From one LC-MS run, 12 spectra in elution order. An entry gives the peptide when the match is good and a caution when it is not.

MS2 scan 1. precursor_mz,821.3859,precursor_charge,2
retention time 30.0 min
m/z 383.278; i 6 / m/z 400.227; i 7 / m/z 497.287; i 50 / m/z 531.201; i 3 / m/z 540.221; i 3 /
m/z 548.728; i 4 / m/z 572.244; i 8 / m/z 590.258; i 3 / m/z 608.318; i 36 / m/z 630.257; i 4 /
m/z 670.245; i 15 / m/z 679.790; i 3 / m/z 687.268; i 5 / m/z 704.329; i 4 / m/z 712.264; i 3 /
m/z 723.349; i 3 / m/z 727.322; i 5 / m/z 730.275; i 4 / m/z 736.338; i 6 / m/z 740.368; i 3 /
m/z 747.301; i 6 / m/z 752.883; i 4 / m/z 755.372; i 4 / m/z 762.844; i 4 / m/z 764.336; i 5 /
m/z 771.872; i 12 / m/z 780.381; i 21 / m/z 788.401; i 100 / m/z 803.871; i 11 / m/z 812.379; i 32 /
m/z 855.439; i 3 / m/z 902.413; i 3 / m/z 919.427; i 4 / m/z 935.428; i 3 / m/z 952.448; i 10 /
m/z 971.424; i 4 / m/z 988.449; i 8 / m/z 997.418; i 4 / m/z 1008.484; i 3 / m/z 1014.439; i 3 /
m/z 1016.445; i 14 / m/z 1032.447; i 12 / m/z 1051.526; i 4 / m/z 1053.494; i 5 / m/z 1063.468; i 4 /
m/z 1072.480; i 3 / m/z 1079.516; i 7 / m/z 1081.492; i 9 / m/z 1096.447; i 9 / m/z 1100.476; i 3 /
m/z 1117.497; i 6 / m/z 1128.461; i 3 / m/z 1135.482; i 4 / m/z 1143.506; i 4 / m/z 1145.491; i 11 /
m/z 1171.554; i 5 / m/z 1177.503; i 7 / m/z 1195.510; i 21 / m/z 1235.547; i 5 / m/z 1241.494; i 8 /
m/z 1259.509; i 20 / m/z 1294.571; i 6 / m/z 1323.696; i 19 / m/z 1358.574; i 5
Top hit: unassigned
Precursor neutral mass: 1640.757 Da

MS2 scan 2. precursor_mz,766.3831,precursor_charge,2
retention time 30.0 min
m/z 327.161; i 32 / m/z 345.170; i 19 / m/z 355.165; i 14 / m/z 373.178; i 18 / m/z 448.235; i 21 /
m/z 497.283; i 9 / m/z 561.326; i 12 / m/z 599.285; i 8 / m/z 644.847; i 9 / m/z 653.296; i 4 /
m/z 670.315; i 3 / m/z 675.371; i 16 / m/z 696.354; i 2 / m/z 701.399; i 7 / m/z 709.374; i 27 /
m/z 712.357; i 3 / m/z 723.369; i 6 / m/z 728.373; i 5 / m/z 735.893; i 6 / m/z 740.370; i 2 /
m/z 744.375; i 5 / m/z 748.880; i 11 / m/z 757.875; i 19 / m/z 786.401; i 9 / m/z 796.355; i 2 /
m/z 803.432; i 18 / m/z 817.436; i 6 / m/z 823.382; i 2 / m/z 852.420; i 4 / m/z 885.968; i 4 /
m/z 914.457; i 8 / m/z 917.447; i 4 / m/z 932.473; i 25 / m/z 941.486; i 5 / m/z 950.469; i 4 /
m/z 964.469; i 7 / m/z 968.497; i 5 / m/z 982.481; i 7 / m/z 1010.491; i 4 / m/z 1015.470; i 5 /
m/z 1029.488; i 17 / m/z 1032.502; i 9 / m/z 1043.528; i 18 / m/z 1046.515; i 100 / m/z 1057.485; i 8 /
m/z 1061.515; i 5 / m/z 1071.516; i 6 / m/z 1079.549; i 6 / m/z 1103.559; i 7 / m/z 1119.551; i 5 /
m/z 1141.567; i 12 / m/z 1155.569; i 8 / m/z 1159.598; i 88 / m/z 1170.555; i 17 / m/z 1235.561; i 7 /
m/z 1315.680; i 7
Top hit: ESGVINEQNLAE(me)SK
How sure: uncertain
Other contenders: ESGVINEQNIAE(me)SK [uncertain]
Precursor neutral mass: 1530.752 Da
Labelled peaks (first sequence): 561.326 is y5, 675.371 is y6, 803.432 is y7, 932.473 is y8, 1046.515 is y9, 1159.598 is y10, 1315.680 is y12, 373.178 is b4, 1155.569 is b11, 786.401 is y7-NH3, 914.457 is y8-H2O, 1029.488 is y9-NH3, 355.165 is b4-H2O, 757.875 is precursor-NH3²⁺

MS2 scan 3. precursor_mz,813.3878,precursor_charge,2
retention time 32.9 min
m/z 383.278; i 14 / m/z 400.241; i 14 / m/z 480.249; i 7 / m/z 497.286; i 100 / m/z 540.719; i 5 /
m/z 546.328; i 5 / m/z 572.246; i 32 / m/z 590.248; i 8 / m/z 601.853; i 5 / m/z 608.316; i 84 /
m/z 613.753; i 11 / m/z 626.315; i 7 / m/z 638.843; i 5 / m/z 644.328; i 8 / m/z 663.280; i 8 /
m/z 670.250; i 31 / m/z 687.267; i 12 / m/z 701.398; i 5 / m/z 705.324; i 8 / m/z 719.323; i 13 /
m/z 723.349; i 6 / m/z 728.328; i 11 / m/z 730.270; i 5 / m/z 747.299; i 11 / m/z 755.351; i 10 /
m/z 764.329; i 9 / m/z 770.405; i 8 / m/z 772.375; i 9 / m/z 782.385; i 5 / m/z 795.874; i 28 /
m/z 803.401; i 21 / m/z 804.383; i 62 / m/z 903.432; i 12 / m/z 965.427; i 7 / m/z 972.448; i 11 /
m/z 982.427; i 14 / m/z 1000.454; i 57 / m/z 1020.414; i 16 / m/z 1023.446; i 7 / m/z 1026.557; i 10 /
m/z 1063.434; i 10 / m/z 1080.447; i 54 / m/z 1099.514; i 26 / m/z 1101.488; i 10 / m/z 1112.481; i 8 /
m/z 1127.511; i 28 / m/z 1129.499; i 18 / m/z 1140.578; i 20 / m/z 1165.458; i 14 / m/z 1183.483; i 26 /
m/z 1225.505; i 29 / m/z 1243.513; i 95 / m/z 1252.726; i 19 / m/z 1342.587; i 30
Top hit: unknown
Precursor neutral mass: 1624.761 Da

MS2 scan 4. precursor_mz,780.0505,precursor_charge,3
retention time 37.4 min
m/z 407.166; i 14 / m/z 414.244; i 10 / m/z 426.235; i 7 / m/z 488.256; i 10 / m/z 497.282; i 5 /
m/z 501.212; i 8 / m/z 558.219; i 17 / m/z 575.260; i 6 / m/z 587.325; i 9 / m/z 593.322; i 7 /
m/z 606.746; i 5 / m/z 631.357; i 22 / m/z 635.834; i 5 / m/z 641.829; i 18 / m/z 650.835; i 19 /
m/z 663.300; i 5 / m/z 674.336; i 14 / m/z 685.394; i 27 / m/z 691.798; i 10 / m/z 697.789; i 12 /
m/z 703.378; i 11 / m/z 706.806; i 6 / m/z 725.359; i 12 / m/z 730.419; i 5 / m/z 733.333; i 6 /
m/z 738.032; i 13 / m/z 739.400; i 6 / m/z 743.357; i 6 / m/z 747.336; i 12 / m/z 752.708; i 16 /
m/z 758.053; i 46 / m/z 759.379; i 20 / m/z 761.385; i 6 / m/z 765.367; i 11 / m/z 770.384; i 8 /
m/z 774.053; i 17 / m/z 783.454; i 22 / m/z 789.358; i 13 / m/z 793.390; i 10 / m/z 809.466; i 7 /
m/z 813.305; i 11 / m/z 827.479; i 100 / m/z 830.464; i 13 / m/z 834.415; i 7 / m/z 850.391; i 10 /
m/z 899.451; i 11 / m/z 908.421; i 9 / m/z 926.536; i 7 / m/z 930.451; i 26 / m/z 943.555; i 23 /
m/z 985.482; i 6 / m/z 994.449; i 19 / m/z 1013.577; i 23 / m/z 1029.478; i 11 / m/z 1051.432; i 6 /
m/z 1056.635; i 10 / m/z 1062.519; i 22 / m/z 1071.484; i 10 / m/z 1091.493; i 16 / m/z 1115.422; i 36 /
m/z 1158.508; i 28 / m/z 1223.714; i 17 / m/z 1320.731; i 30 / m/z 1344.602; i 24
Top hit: RGM(ox)DVVDMGNPLSVPVGGATLGR with an aluminium ion in place of three protons (+23.958 Da) (unlocalised)
How sure: probable
From protein: ATP synthase subunit beta, chloroplastic (atpB, P19366) | Precursor neutral mass: 2337.130 Da
Labelled peaks: 631.357 is y7, 730.419 is y8, 827.479 is y9, 414.244 is y9²⁺, 926.536 is y10, 1013.577 is y11, 1223.714 is y13, 1091.493 is y22²⁺, 575.260 is b5, 674.336 is b6, 813.305 is b7, 407.166 is b7²⁺, 1115.422 is b10, 558.219 is b10²⁺, 606.746 is b11²⁺, 706.806 is b13²⁺, 809.466 is y9-H2O, 1320.731 is y14-NH3, 1051.432 is b10-CH4SO, 697.789 is b13-H2O²⁺, 747.336 is b14-H2O²⁺, 774.053 is precursor-H2O³⁺

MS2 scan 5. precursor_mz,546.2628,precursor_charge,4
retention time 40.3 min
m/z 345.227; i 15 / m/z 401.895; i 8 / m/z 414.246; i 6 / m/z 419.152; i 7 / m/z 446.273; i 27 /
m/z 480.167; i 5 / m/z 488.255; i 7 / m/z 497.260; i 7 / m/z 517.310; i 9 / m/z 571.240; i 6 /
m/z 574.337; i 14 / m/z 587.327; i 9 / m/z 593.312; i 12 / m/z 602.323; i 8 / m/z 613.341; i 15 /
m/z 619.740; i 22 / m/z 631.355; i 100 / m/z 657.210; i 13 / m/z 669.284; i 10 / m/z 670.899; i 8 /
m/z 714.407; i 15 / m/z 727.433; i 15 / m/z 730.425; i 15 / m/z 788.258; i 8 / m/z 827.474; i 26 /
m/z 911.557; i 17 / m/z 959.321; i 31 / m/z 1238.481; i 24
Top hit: GM(ox)DVVDMGNPLSVPVGGATLGR + an aluminium ion in place of three protons (+23.958 Da) (site open)
How sure: favoured
Other contenders: GMDVVDM(ox)GNPLSVPVGGATLGR plus an aluminium ion in place of three protons (+23.958 Da), site not determined [outside chance]
From protein: ATP synthase subunit beta, chloroplastic (atpB, P19366) | Precursor neutral mass: 2181.022 Da
Labelled peaks (first sequence): 345.227 is y3, 446.273 is y4, 517.310 is y5, 574.337 is y6, 631.355 is y7, 730.425 is y8, 827.474 is y9, 414.246 is y9²⁺, 419.152 is b4, 657.210 is b6, 788.258 is b7, 959.321 is b9, 613.341 is y7-H2O, 1238.481 is b12-H2O

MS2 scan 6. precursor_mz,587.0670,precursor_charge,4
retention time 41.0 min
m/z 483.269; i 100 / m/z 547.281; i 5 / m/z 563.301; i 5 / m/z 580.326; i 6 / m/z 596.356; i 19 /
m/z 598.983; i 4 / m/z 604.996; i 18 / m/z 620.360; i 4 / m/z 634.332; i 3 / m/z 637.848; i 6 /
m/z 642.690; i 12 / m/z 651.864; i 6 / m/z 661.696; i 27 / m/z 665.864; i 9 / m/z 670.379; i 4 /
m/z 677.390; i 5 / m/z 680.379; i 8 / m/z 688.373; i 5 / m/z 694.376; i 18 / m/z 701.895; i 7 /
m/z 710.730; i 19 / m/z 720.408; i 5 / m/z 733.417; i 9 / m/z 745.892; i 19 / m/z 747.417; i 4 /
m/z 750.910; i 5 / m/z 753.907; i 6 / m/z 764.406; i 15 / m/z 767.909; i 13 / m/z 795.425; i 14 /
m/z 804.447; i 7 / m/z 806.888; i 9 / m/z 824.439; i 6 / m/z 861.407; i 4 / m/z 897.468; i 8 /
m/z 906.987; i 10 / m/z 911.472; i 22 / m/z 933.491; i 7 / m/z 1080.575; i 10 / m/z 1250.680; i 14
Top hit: TNFGIGH(ox)SIKDLLEAHIPPGGR
How sure: favoured
Precursor neutral mass: 2344.239 Da
Labelled peaks: 483.269 is y5, 596.356 is y6, 733.417 is y7, 804.447 is y8, 933.491 is y9, 580.326 is y11²⁺, 637.848 is y12²⁺, 701.895 is y13²⁺, 906.987 is y17²⁺, 604.996 is y17³⁺, 642.690 is y18³⁺, 661.696 is y19³⁺, 710.730 is y20³⁺

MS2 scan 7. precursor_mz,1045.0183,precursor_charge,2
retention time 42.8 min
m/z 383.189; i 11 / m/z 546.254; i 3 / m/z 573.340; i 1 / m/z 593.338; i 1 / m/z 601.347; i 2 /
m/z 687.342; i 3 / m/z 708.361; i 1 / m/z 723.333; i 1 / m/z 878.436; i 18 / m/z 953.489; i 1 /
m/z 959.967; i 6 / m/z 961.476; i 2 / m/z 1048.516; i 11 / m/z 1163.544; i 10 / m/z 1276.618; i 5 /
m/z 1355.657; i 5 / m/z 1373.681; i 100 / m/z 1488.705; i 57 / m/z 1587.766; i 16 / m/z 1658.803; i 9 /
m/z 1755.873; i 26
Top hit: GIYPAVDPLDSTS(fo)TMLQPR
How sure: uncertain
Other contenders: GIYPAVDPLDSTST(fo)MLQPR [outside chance]; GIYPAVDPLDST(fo)STMLQPR [outside chance]
From protein: ATP synthase subunit beta, chloroplastic (atpB, P19366) | Precursor neutral mass: 2088.022 Da
Labelled peaks (first sequence): 961.476 is y8, 1048.516 is y9, 1163.544 is y10, 1276.618 is y11, 1373.681 is y12, 687.342 is y12²⁺, 1488.705 is y13, 1587.766 is y14, 1658.803 is y15, 1755.873 is y16, 878.436 is y16²⁺, 959.967 is y17²⁺, 1355.657 is y12-H2O

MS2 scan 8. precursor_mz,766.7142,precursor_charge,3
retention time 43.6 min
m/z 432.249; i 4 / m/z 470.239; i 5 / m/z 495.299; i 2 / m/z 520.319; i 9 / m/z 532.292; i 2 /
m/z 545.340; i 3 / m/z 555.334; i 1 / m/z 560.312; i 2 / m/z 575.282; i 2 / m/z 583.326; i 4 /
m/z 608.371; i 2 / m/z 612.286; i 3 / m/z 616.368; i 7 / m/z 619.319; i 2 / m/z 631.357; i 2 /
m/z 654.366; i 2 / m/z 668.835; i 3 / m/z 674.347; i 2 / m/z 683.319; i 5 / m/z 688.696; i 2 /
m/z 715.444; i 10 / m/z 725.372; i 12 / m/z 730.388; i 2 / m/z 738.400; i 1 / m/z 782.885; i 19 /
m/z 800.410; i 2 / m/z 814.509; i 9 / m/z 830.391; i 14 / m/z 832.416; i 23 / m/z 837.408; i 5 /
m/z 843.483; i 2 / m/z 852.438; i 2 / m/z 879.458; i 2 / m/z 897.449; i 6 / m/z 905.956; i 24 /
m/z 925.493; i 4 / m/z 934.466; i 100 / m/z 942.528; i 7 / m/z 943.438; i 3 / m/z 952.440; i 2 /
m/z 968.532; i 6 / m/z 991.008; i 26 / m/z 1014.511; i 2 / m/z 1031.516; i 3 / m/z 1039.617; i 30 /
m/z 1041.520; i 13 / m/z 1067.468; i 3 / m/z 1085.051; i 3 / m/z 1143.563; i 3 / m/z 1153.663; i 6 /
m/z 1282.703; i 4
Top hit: ESTLGFVDLLRDDYVEK(fo)DR
How sure: favoured
Precursor neutral mass: 2297.121 Da
Labelled peaks: 575.282 is y4, 674.347 is y5, 837.408 is y6, 952.440 is y7, 1067.468 is y8, 612.286 is y9²⁺, 668.835 is y10²⁺, 725.372 is y11²⁺, 782.885 is y12²⁺, 832.416 is y13²⁺, 905.956 is y14²⁺, 934.466 is y15²⁺, 991.008 is y16²⁺, 1041.520 is y17²⁺, 1085.051 is y18²⁺, 897.449 is y14-NH3²⁺

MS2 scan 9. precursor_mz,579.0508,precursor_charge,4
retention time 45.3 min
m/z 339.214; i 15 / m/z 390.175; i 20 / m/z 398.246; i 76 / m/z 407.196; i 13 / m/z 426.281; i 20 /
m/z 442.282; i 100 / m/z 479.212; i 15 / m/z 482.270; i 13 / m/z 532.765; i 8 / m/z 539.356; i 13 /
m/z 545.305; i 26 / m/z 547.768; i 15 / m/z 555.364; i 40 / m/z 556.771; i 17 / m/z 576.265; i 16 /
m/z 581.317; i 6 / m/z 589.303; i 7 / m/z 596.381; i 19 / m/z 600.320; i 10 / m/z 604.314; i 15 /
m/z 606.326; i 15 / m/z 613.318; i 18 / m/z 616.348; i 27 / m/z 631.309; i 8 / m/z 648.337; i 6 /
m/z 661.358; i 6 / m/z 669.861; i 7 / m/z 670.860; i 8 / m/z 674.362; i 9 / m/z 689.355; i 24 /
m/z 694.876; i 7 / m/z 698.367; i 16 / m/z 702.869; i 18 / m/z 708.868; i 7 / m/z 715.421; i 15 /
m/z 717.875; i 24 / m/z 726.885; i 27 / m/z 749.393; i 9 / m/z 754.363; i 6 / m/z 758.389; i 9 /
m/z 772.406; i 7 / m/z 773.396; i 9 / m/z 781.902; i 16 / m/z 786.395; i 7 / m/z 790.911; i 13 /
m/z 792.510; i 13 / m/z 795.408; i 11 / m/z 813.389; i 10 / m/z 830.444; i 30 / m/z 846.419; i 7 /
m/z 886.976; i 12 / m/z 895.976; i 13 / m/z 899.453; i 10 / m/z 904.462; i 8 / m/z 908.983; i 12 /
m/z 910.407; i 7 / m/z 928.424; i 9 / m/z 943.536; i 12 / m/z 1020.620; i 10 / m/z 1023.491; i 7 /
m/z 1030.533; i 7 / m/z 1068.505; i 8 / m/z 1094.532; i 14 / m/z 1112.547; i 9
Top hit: none found
Precursor neutral mass: 2312.174 Da

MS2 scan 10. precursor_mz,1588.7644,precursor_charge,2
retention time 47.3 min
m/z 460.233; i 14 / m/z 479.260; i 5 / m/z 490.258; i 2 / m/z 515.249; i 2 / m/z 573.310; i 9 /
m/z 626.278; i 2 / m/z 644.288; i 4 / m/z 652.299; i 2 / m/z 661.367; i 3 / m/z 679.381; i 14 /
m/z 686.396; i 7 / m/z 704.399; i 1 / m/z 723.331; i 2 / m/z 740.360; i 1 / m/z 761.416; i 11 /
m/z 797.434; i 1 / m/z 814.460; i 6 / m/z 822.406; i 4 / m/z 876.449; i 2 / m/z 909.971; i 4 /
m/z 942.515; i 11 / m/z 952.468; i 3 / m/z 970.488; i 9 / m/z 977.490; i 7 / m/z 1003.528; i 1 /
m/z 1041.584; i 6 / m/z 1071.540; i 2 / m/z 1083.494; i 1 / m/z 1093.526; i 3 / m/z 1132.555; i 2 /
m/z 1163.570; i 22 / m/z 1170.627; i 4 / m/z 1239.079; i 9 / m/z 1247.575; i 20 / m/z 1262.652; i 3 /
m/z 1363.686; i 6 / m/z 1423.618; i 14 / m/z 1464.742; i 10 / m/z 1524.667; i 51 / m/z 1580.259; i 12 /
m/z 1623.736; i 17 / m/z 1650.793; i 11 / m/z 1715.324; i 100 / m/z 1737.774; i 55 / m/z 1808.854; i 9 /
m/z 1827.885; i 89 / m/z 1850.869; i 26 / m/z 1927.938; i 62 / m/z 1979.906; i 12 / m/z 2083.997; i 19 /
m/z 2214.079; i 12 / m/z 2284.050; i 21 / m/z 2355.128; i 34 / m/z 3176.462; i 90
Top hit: PPEEAGAAVAAESSTGTWTTVWTDGLTSLDR
How sure: secure
Theoretical neutral mass: 3175.4946 Da | Error: +6.2 ppm | Intensity explained: 24% | Precursor neutral mass: 3175.514 Da | Specificity: one end was not made by the enzyme
Labelled peaks: 490.258 is y4, 704.399 is y6, 761.416 is y7, 876.449 is y8, 977.490 is y9, 1163.570 is y10, 1262.652 is y11, 1363.686 is y12, 1464.742 is y13, 1650.793 is y14, 1808.854 is y16, 2083.997 is y19, 2284.050 is y21, 2355.128 is y22, 652.299 is b7, 723.331 is b8, 822.406 is b9, 1093.526 is b12, 573.310 is y5-H2O, 686.396 is y6-H2O, 1979.906 is y18-NH3, 1580.259 is precursor-NH3²⁺

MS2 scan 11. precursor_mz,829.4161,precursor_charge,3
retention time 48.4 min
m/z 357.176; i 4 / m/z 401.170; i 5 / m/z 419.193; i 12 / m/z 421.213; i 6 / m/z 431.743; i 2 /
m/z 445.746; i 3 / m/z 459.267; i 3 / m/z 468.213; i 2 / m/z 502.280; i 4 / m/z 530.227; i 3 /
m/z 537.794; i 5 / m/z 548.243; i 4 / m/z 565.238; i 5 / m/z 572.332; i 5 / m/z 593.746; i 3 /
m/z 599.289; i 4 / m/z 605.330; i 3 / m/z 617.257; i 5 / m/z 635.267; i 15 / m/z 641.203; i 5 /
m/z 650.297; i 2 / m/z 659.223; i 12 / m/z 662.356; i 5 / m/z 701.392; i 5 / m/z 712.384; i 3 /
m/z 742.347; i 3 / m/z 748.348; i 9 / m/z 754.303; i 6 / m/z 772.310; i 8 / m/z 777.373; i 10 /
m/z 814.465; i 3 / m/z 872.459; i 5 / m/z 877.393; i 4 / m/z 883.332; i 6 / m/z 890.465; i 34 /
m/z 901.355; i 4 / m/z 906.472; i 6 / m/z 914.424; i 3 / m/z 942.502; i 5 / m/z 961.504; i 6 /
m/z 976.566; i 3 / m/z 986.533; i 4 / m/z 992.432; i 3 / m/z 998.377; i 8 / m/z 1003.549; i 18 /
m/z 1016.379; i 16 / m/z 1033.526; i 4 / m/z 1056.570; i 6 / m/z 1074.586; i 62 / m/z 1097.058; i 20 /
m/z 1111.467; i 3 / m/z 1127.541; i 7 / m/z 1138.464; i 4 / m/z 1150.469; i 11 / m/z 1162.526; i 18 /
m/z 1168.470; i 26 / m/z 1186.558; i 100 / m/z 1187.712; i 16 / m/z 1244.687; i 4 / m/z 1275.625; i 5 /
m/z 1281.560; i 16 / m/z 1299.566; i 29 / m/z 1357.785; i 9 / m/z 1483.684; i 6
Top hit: YKELQDIIAILGLDELSEEDR with an aluminium ion in place of three protons (+23.958 Da); the site is not settled
How sure: probable
From protein: ATP synthase subunit beta, chloroplastic (atpB, P19366) | Precursor neutral mass: 2485.226 Da
Labelled peaks: 419.193 is y3, 635.267 is y5, 748.348 is y6, 877.393 is y7, 1016.379 is y8, 565.238 is y9²⁺, 593.746 is y10²⁺, 1299.566 is y11, 650.297 is y11²⁺, 1483.684 is y13, 742.347 is y13²⁺, 1033.526 is y18²⁺, 421.213 is b3, 662.356 is b5, 777.373 is b6, 890.465 is b7, 1003.549 is b8, 502.280 is b8²⁺, 1074.586 is b9, 537.794 is b9²⁺, 1357.785 is b12, 530.227 is y4-H2O, 617.257 is y5-H2O, 998.377 is y8-H2O, 1111.467 is y9-H2O, 1168.470 is y10-H2O, 1281.560 is y11-H2O, 872.459 is b7-H2O, 986.533 is b8-NH3, 1056.570 is b9-H2O, 961.504 is b17-NH3²⁺, 357.176 is LQD internal

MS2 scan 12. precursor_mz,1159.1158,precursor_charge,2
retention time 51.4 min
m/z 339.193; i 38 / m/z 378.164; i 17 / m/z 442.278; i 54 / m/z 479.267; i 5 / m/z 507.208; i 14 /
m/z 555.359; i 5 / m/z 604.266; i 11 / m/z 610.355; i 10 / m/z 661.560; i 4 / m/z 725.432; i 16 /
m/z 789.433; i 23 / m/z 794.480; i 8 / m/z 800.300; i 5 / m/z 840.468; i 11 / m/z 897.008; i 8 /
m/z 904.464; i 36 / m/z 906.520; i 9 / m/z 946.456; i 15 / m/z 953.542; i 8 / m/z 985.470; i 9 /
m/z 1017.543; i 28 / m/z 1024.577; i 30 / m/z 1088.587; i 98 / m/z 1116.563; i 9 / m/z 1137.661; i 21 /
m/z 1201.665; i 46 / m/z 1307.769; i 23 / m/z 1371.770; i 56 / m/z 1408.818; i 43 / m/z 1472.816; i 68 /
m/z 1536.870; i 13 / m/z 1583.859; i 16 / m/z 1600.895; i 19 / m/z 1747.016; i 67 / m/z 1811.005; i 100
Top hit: (fo)-SVYEPLQTGLIAIDSM(ox)IPIGR
How sure: favoured
Other contenders: S(fo)VYEPLQTGLIAIDSM(ox)IPIGR [outside chance]
From protein: ATP synthase subunit alpha, chloroplastic (atpA, P56757) | Precursor neutral mass: 2316.217 Da
Labelled peaks (first sequence): 442.278 is y4, 555.359 is y5, 789.433 is y7, 904.464 is y8, 1017.543 is y9, 1088.587 is y10, 1201.665 is y11, 1371.770 is y13, 1472.816 is y14, 1600.895 is y15, 1811.005 is y17, 378.164 is b3, 507.208 is b4, 604.266 is b5, 946.456 is b8, 1116.563 is b10, 725.432 is y7-CH4SO, 953.542 is y9-CH4SO, 1024.577 is y10-CH4SO, 1137.661 is y11-CH4SO, 1307.769 is y13-CH4SO, 1408.818 is y14-CH4SO, 1536.870 is y15-CH4SO, 1583.859 is y15-NH3, 1747.016 is y17-CH4SO, 897.008 is y17-H2O²⁺, 985.470 is b9-H2O, 610.355 is PLQTGL internal

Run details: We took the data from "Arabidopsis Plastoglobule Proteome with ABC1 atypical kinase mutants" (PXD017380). In terms of species, the sample is from Arabidopsis thaliana. Sample conditions: strain: Col-0; time: 2.5 weeks growth; medium: soil, 16 hour photoperiod. Digestion was done with trypsin. The mass spectrometer was Q Exactive.